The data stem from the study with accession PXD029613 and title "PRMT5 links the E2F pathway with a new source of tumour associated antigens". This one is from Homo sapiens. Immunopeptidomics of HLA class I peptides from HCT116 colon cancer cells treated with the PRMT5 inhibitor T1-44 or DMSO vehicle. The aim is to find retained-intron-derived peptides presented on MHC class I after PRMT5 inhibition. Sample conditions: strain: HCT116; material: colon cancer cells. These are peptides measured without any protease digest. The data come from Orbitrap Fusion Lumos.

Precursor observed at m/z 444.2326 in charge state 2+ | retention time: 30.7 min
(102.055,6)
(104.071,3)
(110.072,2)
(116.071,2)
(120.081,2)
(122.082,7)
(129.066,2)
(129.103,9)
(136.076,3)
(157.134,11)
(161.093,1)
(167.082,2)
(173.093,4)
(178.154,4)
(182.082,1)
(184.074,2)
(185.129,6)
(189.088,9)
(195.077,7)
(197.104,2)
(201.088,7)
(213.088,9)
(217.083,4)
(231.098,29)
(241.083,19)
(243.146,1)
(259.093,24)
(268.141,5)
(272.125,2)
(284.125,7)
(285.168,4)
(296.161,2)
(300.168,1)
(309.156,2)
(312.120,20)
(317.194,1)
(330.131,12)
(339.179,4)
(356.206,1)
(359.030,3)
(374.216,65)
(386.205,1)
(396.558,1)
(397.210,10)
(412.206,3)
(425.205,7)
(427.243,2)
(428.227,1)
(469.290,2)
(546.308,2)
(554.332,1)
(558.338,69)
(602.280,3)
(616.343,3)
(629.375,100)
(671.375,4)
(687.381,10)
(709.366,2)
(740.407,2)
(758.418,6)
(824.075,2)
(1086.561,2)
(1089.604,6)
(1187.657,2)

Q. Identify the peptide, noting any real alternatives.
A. EEALAGRAA [99%]

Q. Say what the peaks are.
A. y2 161.093; y3 317.194; y4 374.216; y6 558.338; y7 629.375; y8 758.418; b2 259.093; b3 330.131; y3-NH3 300.168; y4-H2O 356.206; y5-NH3 428.227; y8-H2O 740.407; b2-H2O 241.083; b3-H2O 312.120; b4-H2O 425.205; b7-H2O 709.366; a1 102.055; a2 231.098; internal AG 129.066; internal AL-CO 157.134; internal EA-CO 173.093; internal AL 185.129; internal EA 201.088; internal AGR 285.168

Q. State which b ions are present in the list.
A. b2 and b3.

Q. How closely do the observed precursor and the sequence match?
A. A theoretical m/z of 444.2327 puts the error at -0.2 ppm.

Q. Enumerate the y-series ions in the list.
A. y2, y3, y4, y6, y7 and y8.

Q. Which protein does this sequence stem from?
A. Centrosomal protein CCDC61 (CCDC61, Q9Y6R9), residues 204 to 212.